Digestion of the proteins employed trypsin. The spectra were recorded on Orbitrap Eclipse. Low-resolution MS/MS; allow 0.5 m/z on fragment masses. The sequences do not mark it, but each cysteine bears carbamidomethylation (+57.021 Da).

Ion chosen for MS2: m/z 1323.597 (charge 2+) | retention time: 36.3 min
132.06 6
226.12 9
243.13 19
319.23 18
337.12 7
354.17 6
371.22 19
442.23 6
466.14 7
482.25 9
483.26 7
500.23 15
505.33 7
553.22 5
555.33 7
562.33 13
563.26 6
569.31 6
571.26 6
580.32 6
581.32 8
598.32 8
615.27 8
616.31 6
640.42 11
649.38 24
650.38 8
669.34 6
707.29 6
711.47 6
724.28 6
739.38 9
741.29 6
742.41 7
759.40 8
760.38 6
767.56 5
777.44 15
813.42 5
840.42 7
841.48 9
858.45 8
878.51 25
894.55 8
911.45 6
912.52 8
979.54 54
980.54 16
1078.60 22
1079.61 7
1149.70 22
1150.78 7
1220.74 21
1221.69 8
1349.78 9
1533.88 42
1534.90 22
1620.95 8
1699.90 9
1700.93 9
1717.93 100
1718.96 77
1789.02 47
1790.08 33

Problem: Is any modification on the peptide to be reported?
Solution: The answer is no.

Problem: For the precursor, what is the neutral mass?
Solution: That works out to 2645.179 Da: (m/z − 1.00728) × 2.

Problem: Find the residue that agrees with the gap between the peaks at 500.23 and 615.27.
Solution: Difference 115.04, in line with aspartate (D) (residue mass 115.03).

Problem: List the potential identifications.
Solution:
1. NQQEDSGVAPSPSEAAVTTQSGGEGSR | 99%

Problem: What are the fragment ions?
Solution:
- b2-NH3+, 226.12
- b2+, 243.13
- y3+, 319.23
- b3-NH3+, 354.17
- b3+, 371.22
- b4-H2O+, 482.25
- b4+, 500.23
- y5+, 505.33
- y6+, 562.33
- y6+ iso1, 563.26
- b5-NH3+, 598.32
- b5+, 615.27
- y7+, 649.38
- y7+ iso1, 650.38
- b7-H2O+, 741.29
- b7-NH3+, 742.41
- y16++, 767.56
- y8+, 777.44
- b8-H2O+, 840.42
- b8-NH3+, 841.48
- b8+, 858.45
- y9+, 878.51
- b9-H2O+, 911.45
- b9-NH3+, 912.52
- y10+, 979.54
- y10+ iso1, 980.54
- y11+, 1078.60
- y11+ iso1, 1079.61
- y12+, 1149.70
- y12+ iso1, 1150.78
- y13+, 1220.74
- y13+ iso1, 1221.69
- y14+, 1349.78
- y16+, 1533.88
- y16+ iso1, 1534.90
- y17+, 1620.95
- y18-H2O+, 1699.90
- y18-H2O+ iso1, 1700.93
- y18+, 1717.93
- y18+ iso1, 1718.96
- y19+, 1789.02
- y19+ iso1, 1790.08

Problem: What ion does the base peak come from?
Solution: Ion y18+ is the peak at m/z 1717.93: the last 18 residues (PSPSEAAVTTQSGGEGSR), charge 1+.

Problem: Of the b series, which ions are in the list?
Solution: b2, b3, b4, b5 and b8.

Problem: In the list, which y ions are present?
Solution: y3, y5, y6, y7, y8, y9, y10, y11, y12, y13, y14, y16, y17, y18 and y19.

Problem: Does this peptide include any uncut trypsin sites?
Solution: There are none.